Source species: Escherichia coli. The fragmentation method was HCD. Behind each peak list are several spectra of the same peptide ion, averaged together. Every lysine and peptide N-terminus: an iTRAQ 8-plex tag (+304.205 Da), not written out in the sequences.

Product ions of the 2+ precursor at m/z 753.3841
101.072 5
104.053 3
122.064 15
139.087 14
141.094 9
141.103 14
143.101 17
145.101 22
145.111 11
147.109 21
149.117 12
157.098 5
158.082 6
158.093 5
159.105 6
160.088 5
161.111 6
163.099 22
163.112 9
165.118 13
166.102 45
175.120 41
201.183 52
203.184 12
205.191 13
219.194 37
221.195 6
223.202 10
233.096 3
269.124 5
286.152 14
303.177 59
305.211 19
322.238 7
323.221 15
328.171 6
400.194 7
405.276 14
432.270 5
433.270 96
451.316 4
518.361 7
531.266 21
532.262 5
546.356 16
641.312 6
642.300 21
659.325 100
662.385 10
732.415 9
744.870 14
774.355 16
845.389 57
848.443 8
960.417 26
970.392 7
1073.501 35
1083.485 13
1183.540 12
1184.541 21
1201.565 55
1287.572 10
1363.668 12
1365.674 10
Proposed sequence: QIDAN(+0.98)QGGNQR
Est. probability: 99%
Modifications: deamidation on N5 | Molecular formula: C53[13C]7H100N21[15N]O23 | Monoisotopic mass: 1504.7537 Da | Source protein: Protein YdgH (ydgH, P76177) | Order not fixed by the main ion series: G7-N9
Peak assignments: 175.120 is y1; 303.177 is y2; 531.266 is y5; 659.325 is y6; 774.355 is y7; 845.389 is y8; 960.417 is y9; 1073.501 is y10; 433.270 is b1; 546.356 is b2; 732.415 is b4; 158.093 is y1-17; 286.152 is y2-17; 400.194 is y3-17; 642.300 is y6-17; 405.276 is a1; 518.361 is a2; 744.870 is precursor-17^2; 101.072 is imm. Q; 305.211 is whole tag; 532.262 is y5 M+1